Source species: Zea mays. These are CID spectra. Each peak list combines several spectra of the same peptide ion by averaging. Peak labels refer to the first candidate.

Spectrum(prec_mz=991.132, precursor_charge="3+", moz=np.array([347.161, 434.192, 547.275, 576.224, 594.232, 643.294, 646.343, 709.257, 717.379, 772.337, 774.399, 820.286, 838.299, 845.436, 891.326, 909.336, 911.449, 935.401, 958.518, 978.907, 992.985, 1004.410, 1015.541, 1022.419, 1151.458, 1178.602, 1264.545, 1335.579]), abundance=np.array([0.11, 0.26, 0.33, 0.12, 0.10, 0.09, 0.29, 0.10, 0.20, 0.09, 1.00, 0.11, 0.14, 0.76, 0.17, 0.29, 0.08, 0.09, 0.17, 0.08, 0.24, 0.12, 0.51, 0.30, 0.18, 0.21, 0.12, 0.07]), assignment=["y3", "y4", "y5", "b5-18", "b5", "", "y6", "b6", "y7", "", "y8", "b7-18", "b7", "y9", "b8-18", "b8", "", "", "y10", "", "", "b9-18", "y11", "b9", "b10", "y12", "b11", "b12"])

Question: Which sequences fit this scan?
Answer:
1. EFSTEDEAIELANDTQYGLAGAVISGDR (prob. 0.99)

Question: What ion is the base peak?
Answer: That's y8 at m/z 774.399, in other words the last 8 residues (GAVISGDR), charge 1+.

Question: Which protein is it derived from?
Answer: Aminoaldehyde dehydrogenase 1a (AMADH1A, C0P9J6), residues 405 to 432; it is shared, with other genes numbering 1.

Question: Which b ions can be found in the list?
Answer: b5, b6, b7, b8, b9, b10, b11 and b12.